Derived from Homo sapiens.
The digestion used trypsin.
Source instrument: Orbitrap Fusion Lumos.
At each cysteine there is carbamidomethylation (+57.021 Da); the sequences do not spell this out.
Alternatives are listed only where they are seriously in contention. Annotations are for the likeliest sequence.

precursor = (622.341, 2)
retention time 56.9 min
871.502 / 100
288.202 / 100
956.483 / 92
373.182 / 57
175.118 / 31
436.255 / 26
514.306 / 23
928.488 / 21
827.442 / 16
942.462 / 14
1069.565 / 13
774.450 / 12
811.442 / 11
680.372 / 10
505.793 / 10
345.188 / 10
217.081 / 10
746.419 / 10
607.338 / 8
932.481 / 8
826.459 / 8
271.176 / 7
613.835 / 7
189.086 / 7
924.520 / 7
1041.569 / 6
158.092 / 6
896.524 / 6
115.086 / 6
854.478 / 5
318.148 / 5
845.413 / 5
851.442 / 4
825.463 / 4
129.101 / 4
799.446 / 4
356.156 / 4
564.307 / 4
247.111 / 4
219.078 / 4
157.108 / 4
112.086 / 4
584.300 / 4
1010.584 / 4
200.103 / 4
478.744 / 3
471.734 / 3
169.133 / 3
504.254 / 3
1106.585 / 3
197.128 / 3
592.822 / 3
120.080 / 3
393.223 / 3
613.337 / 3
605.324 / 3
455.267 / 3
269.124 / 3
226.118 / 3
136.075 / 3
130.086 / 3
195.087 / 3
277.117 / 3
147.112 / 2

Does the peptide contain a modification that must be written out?
The answer is no.

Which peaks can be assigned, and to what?
871.502  y7
288.202  y2
956.483  b8
373.182  b3
175.118  y1
436.255  y7++
514.306  y8++
928.488  a8
827.442  b7
1069.565  b9
774.450  y6
680.372  b6
505.793  y8-NH3++
345.188  a3
217.081  b2
271.176  y2-NH3
613.835  precursor-NH3++
189.086  a2
1041.569  a9
158.092  y1-NH3
854.478  y7-NH3
799.446  a7
356.156  b3-NH3
564.307  y4
157.108  y1-H2O
112.086  Imm-R-NH3
1010.584  y8-NH3
478.744  b8++
120.080  Imm-F
613.337  precursor-H2O++
455.267  int. PPIF
277.117  int. FE

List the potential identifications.
SERPPIFEIR
Reliability: 99%